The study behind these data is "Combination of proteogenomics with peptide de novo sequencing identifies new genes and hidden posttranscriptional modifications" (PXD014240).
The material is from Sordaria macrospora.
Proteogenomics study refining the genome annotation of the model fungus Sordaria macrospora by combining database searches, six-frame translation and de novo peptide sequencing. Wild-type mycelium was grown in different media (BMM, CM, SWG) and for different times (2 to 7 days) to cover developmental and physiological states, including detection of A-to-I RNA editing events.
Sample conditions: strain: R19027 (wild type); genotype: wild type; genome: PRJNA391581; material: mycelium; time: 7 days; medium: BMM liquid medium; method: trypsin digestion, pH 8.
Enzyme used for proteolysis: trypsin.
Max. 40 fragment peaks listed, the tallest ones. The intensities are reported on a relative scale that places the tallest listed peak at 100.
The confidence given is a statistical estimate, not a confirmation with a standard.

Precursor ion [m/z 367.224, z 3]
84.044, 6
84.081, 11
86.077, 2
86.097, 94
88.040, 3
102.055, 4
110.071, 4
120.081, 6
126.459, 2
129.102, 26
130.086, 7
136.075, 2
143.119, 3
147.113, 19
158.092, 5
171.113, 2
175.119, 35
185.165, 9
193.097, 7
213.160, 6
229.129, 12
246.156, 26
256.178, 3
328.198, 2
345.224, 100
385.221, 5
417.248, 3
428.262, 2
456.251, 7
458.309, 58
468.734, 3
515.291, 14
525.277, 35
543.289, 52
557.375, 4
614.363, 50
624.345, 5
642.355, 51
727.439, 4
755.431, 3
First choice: VREASVIVAR
Certainty: 99%
Chemical formula: C47H86N16O14; Calculated monoisotopic mass: 1098.6509 Da; Share of listed intensity explained: 86%; Bonds covered: 8 of 9; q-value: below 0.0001; From protein: Malic enzyme (SMACR_02528, A0A8S8ZTS4); Neutral mass: 1098.650 Da
Fragment ions:
345.224 → y3
86.097 → L/I immonium
458.309 → y4
543.289 → b5
642.355 → b6
614.363 → a6
525.277 → b5-H2O
175.119 → y1
246.156 → y2
515.291 → a5
229.129 → y2-NH3
185.165 → internal VI-CO
456.251 → b4
120.081 → b2-NH3(2+)
84.044 → E-H2O immonium
213.160 → internal VI
158.092 → y1-NH3
385.221 → b3
624.345 → b6-H2O
102.055 → E immonium
557.375 → y5
755.431 → b7
256.178 → b2
143.119 → internal VA-CO
171.113 → internal VA
328.198 → y3-NH3
428.262 → a4